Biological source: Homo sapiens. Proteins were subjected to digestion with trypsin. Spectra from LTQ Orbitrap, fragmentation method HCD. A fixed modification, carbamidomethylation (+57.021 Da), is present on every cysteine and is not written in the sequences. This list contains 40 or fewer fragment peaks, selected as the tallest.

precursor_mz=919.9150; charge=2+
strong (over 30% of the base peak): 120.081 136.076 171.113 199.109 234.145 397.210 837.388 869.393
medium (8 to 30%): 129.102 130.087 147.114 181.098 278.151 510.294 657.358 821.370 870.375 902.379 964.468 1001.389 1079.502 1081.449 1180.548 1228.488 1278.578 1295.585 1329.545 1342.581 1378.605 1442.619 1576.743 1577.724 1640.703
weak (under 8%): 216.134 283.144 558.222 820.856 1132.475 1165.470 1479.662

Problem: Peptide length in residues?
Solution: Residues: 16.

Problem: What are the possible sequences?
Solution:
1) TPPTM(+15.99)DTDGSYFLYSK: high

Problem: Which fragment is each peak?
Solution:
y1 147.114
y2 234.145
y4 510.294
y5 657.358
y8 964.468
y9 1079.502
y10 1180.548
y11 1295.585
y14 1640.703
y14++ 820.856
y15++ 869.393
b2 199.109
b4 397.210
b12 1329.545
b13 1442.619
y1-H2O 129.102
y1-NH3 130.087
y2-H2O 216.134
y11-NH3 1278.578
y13-CH4SO 1479.662
y15-CH4SO++ 837.388
b2-H2O 181.098
b3-H2O 278.151
b10-H2O 1001.389
a2 171.113
int PPTM(+15.99)D 558.222
imm F 120.081
imm Y 136.076

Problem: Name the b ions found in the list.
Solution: b2, b4, b12 and b13.

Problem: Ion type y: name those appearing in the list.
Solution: y1, y2, y4, y5, y8, y9, y10, y11, y14 and y15.

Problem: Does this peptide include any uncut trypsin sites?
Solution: No missed sites.